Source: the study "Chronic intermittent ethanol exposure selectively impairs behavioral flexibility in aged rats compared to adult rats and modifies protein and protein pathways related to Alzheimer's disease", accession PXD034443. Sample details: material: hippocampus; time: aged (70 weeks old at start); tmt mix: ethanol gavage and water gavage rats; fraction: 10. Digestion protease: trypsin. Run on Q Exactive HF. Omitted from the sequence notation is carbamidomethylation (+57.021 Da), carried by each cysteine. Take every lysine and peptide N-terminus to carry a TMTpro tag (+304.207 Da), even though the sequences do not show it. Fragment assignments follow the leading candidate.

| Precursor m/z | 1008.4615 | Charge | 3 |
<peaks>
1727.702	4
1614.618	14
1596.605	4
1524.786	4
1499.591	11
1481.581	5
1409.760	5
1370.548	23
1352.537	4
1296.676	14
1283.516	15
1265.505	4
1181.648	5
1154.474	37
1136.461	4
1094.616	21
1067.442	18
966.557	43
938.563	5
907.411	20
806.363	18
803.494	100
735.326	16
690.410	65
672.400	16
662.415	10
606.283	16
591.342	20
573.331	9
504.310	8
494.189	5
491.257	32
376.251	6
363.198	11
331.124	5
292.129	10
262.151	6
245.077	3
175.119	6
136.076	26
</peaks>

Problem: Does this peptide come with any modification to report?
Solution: Modifications to report: none.

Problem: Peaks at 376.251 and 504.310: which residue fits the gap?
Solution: The residue matching the gap of 128.059 is glutamine (Q), residue mass 128.059.

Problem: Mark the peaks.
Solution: immonium Y (136.076), y1 (175.119), int DE (245.077), y2 (262.151), int YQ (292.129), int QSD (331.124), y3 (363.198), b1 (376.251), y5 (491.257), int YQSD (494.189), b2 (504.310), b3-H2O (573.331), b3 (591.342), y6 (606.283), a4 (662.415), b4-H2O (672.400), b4 (690.410), y7 (735.326), b5 (803.494), y8 (806.363), y9 (907.411), a6 (938.563), b6 (966.557), y10 (1067.442), b7 (1094.616), y11-H2O (1136.461), y11 (1154.474), b8 (1181.648), y12-H2O (1265.505), y12 (1283.516), b9 (1296.676), y13-H2O (1352.537), y13 (1370.548), b10 (1409.760), y14-H2O (1481.581), y14 (1499.591), b11 (1524.786), y15-H2O (1596.605), y15 (1614.618), y16 (1727.702)

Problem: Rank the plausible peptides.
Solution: AQSVLYQSDLDESESCTAEDGATSR
Estimated probability: 0.99

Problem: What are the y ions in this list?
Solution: y1, y2, y3, y5, y6, y7, y8, y9, y10, y11, y12, y13, y14, y15 and y16.

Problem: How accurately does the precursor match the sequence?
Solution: Since the calculated m/z is 1008.4617, the error works out to -0.2 ppm.

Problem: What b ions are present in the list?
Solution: b1, b2, b3, b4, b5, b6, b7, b8, b9, b10 and b11.